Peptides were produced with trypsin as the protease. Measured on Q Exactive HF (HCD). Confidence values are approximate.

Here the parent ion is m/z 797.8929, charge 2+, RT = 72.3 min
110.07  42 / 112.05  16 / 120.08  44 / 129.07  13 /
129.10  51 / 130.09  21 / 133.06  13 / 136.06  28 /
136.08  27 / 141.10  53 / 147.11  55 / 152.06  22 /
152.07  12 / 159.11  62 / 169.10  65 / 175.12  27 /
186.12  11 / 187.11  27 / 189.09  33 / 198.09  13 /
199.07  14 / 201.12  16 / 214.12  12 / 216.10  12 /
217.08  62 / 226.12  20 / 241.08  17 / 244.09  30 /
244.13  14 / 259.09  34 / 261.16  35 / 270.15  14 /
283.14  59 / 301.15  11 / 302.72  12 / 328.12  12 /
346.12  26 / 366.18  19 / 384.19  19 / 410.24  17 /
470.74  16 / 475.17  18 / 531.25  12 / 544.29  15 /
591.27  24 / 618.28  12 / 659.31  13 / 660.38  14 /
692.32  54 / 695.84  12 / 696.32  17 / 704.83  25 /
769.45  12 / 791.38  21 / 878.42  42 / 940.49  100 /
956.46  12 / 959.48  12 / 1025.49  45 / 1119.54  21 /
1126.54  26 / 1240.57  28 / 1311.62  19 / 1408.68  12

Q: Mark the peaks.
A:
immonium F: 120.08
y1-18: 129.10
y1-17: 130.09
y1: 147.11
a2: 159.11
b2-18: 169.10
b2: 187.11
int GSA-18: 198.09
int GSA: 216.10
y2-17: 244.13
y2: 261.16
int PAN: 283.14
int PANT: 384.19
y6: 591.27
y7: 692.32
y14-18^2: 695.84
y14-17^2: 696.32
y14^2: 704.83
y9: 878.42
y10: 1025.49
y11: 1126.54
y12: 1240.57
y13: 1311.62
y14: 1408.68

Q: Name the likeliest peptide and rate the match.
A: SVPANTFSVTGSADNK
Estimated probability: 99%
Close rivals: none found